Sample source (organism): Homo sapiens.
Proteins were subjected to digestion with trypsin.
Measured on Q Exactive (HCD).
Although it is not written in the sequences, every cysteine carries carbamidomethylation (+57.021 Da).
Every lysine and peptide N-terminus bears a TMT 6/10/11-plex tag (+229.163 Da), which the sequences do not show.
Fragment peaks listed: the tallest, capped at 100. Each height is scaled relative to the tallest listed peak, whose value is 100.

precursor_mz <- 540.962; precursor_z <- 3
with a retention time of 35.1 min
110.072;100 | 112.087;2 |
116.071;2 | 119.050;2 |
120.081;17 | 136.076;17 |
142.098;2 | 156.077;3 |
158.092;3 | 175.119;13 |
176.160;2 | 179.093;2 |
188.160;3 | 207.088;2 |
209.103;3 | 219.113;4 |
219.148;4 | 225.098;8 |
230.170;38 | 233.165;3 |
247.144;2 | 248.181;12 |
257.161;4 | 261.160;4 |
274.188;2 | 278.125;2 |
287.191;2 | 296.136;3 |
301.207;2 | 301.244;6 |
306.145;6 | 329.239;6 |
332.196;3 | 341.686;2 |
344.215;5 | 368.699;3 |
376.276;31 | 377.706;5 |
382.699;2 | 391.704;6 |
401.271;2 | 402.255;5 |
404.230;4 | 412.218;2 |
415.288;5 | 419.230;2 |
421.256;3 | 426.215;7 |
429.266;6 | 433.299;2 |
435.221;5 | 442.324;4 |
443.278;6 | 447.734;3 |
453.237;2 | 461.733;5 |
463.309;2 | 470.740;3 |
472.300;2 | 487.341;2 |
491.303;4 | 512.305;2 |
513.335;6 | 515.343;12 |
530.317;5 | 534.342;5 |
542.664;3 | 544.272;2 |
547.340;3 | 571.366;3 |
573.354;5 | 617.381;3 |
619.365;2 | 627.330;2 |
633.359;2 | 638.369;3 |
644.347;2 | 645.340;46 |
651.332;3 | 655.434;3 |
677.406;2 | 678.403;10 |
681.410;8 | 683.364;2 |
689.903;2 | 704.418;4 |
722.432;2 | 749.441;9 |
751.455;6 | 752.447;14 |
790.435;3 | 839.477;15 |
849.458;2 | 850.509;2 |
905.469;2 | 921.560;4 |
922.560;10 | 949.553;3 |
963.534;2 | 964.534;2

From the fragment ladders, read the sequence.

With a charge of 3+, the precursor at m/z 540.962 amounts to 1619.864 Da as a neutral molecule.

y fragments, read from the C-terminus, starting with one water and one proton (19.018):
y1 175.119: +156.101 = R
y2 274.188: +99.069 = V
y3 421.256: +147.068 = F
y4 534.342: +113.086 = L/I
y5 681.410: +147.068 = F
y6 752.447: +71.037 = A
y7 839.477: +87.030 = S
Last y ion to MH+: 781.39 = a gap (residues unknown)

b ions read from the N-terminal end; the starting point is a proton (1.007):
b1 287.191: +286.184 = G with the terminal +229.16
b2 344.215: +57.024 = G
b3 443.278: +99.063 = V
b4 530.317: +87.039 = S
b5 645.340: +115.023 = D

From b 645.340, y 839.477 and the neutral mass: 137.06 = H

Record: peptide GGVSDHSAFLFVR, matched; mass 1619.862 Da, calculated. The masses do not tell L from I, so that choice is not read from the ladders.

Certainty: near certain, 99%
Peak identities: 110.072 -> immonium H, 112.087 -> immonium R-NH3, 120.081 -> immonium F, 158.092 -> y1-NH3, 175.119 -> y1, 207.088 -> int(HS-H2O), 219.113 -> int(AF), 219.148 -> int(FV-CO), 225.098 -> int(HS), 230.170 -> whole tag, 233.165 -> int(FL-CO), 247.144 -> int(FV), 257.161 -> y2-NH3, 261.160 -> int(FL), 274.188 -> y2, 278.125 -> int(HSA-H2O), 287.191 -> b1, 296.136 -> int(HSA), 306.145 -> int(SAF), 332.196 -> int(AFL), 344.215 -> b2, 382.699 -> b6-H2O++, 391.704 -> b6++, 404.230 -> y3-NH3, 415.288 -> a3, 419.230 -> int(SAFL), 421.256 -> y3, 426.215 -> b7-H2O++, 435.221 -> b7++, 443.278 -> b3, 461.733 -> b8-H2O++, 470.740 -> b8++, 512.305 -> b4-H2O, 530.317 -> b4, 534.342 -> y4, 544.272 -> b9++, 627.330 -> b5-H2O, 645.340 -> b5, 681.410 -> y5, 752.447 -> y6, 839.477 -> y7